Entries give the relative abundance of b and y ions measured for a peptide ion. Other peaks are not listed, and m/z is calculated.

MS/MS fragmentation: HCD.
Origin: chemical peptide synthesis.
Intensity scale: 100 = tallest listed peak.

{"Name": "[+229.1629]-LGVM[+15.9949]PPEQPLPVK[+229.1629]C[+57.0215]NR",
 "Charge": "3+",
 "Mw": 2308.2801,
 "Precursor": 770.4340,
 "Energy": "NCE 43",
 "mass": [499.344, 400.276, 1002.572, 646.380, 343.254, 1212.708, 175.119, 501.789, 606.858, 905.519, 832.461, 449.193, 806.450, 1115.656, 289.162, 783.935, 743.432, 969.528, 1566.862, 403.729, 558.331, 670.887, 1340.767],
 "i": [100, 57, 35, 34, 26, 23, 17, 14, 11, 11, 8, 6, 6, 5, 4, 4, 3, 3, 3, 2, 2, 2, 2],
 "ann": ["b3", "b2", "y6", "b4", "b1", "y8", "y1", "y6^2", "y8^2", "y5", "y12^2", "y3", "y4", "y7", "y2", "y11^2", "b5", "b7", "y11", "y4^2", "y7^2", "y9^2", "y9"]}

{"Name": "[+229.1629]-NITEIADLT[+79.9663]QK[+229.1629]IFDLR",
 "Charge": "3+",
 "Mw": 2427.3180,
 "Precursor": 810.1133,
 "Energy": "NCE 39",
 "mass": [288.203, 175.119, 687.387, 344.213, 986.536, 457.297, 800.472, 574.853, 558.345, 871.509, 403.230, 550.298, 663.382, 510.824, 721.902, 1071.068],
 "i": [100, 15, 15, 14, 12, 8, 8, 6, 5, 4, 2, 2, 2, 1, 1, 1],
 "ann": ["y2", "y1", "b4", "b1", "b7", "b2", "b5", "y7^2", "b3", "b6", "y3", "y4", "y5", "y6^2", "y9^2", "b14^2"]}

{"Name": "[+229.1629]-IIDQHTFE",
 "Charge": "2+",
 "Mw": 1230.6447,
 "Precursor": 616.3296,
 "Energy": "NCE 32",
 "mass": [469.269, 699.424, 571.365, 418.745, 836.483, 542.803, 295.129, 343.254, 456.338, 533.235, 396.177, 661.294, 148.060, 937.530],
 "i": [100, 91, 84, 71, 17, 14, 11, 9, 7, 6, 5, 5, 3, 2],
 "ann": ["b6^2", "b4", "b3", "b5^2", "b5", "b7^2", "y2", "b1", "b2", "y4", "y3", "y5", "y1", "b6"]}

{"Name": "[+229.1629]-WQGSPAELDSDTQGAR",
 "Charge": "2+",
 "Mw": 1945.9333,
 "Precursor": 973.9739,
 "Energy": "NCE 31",
 "mass": [532.284, 734.343, 1213.605, 688.362, 416.250, 1259.586, 1415.664, 1403.640, 544.308, 985.494, 962.454, 1531.698, 175.119, 601.330, 856.451, 1098.578, 1772.829, 1346.618, 849.370, 1516.712, 303.178, 1162.533, 630.297, 647.311, 1091.496, 1644.770],
 "i": [100, 87, 65, 61, 51, 49, 48, 37, 35, 26, 23, 22, 18, 16, 13, 12, 10, 8, 7, 7, 4, 4, 3, 3, 3, 3],
 "ann": ["y5", "y7", "b9", "b4", "b1", "y12", "b11", "y14", "b2", "b7", "y9", "y15", "y1", "b3", "b6", "b8", "b15", "y13", "y8", "b12", "y3", "y11", "y12^2", "y6", "y10", "b13"]}